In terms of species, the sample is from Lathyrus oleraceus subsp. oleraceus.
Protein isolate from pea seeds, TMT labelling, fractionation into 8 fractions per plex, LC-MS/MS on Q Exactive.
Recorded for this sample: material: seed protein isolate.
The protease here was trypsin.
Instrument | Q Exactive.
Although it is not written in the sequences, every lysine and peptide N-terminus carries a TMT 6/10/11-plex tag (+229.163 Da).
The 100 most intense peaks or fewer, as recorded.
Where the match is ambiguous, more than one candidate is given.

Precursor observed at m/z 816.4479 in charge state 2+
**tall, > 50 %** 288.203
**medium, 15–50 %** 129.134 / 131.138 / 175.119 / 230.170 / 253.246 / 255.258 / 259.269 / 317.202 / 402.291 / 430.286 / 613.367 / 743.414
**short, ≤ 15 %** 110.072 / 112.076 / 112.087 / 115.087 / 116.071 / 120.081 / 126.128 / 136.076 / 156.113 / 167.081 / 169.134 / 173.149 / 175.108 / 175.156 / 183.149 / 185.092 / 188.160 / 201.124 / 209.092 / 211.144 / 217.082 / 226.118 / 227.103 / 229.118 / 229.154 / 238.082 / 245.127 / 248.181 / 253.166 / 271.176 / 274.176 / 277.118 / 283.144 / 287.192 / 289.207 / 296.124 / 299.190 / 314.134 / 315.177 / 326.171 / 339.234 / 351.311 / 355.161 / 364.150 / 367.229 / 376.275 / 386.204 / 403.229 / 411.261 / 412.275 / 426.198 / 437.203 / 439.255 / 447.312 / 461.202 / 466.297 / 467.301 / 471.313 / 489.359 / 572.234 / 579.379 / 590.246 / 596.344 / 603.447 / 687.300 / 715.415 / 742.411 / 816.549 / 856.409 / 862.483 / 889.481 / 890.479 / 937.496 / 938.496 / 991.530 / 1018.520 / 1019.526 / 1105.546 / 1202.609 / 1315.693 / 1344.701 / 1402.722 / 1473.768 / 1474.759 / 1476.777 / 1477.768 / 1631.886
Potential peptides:
- SLPSEFEPIN[Deamidated]LR (0.99)
Modifications: deamidation on N10
Chemical formula: C71[13C]4H119N16[15N]O23
Calculated mass: 1630.8769 Da
Explained intensity: 66%
Neutral mass: 1630.881 Da
Order not fixed by the main ion series: P8-I9
Peak labels: 112.09 -> immonium R-NH3 | 120.08 -> immonium F | 126.13 -> reporter ion | 129.13 -> reporter ion | 131.14 -> reporter ion | 167.08 -> internal-PS-H2O | 175.12 -> y1 | 183.15 -> internal-LP-CO | 185.09 -> internal-PS | 201.12 -> internal-IN[Deamidated]-CO | 209.09 -> internal-EP-H2O | 211.14 -> internal-LP | 217.08 -> internal-SE | 227.10 -> internal-EP | 229.12 -> internal-IN[Deamidated] | 230.17 -> tag ion | 271.18 -> y2-NH3 | 277.12 -> internal-EF | 288.20 -> y2 | 289.21 -> y2 13C | 296.12 -> internal-PSE-H2O | 314.13 -> internal-PSE | 317.20 -> b1 | 326.17 -> internal-PIN[Deamidated] | 364.15 -> internal-SEF | 386.20 -> y3-NH3 | 402.29 -> a2 | 403.23 -> y3 | 412.28 -> b2-H2O | 430.29 -> b2 | 439.26 -> internal-PIN[Deamidated]L | 461.20 -> internal-PSEF | 590.25 -> internal-PSEFE | 596.34 -> y5-NH3 | 613.37 -> y5 | 687.30 -> internal-PSEFEP | 715.42 -> a5 | 742.41 -> y6 | 743.41 -> b5 | 862.48 -> a6 | 889.48 -> y7 | 890.48 -> b6 | 991.53 -> a7 | 1018.52 -> y8 | 1019.53 -> b7 | 1105.55 -> y9 | 1202.61 -> y10 | 1315.69 -> y11 | 1344.70 -> b10 | 1631.89 -> precursor